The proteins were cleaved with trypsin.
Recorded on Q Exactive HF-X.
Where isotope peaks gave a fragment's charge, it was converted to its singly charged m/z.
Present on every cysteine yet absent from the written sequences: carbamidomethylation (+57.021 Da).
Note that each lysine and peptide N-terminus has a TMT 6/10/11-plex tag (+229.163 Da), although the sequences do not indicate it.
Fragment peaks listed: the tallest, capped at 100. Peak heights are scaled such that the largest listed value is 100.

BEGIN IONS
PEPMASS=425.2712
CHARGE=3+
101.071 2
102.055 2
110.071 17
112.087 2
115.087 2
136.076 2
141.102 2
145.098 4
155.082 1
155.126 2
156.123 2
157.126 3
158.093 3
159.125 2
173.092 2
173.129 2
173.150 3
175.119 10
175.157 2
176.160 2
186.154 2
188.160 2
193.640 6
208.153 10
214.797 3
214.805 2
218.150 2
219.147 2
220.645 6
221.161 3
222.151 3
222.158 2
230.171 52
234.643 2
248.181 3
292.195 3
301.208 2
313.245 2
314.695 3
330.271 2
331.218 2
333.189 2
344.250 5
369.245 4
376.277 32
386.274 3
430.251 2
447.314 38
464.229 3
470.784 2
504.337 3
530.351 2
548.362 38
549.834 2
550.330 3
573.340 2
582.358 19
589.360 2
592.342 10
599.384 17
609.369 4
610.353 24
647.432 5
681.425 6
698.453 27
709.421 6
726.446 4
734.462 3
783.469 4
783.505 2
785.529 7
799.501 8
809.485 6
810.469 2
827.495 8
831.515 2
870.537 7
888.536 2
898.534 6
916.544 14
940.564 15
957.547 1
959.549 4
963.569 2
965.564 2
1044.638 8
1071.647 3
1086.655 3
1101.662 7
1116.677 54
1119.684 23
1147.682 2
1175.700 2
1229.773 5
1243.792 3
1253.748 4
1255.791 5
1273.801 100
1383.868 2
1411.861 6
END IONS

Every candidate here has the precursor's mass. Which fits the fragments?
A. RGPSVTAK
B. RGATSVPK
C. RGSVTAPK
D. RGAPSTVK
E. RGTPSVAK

A, namely RGPSVTAK.

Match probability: 0.99
Fragment matches: 376.277 y(1), 447.314 y(2), 548.362 y(3), 647.432 y(4), 734.462 y(5), 831.515 y(6), 888.536 y(7), 386.274 b(1), 193.640 b(1) 2+, 222.151 b(2) 2+, 726.446 b(5), 827.495 b(6), 898.534 b(7), 530.351 y(3)-H2O, 609.369 b(4)-H2O, 610.353 b(4)-NH3, 709.421 b(5)-NH3, 809.485 b(6)-H2O, 810.469 b(6)-NH3, 698.453 a(5), 799.501 a(6), 870.537 a(7), 1273.801 p, 112.087 imm(R-NH3), 230.171 tag ion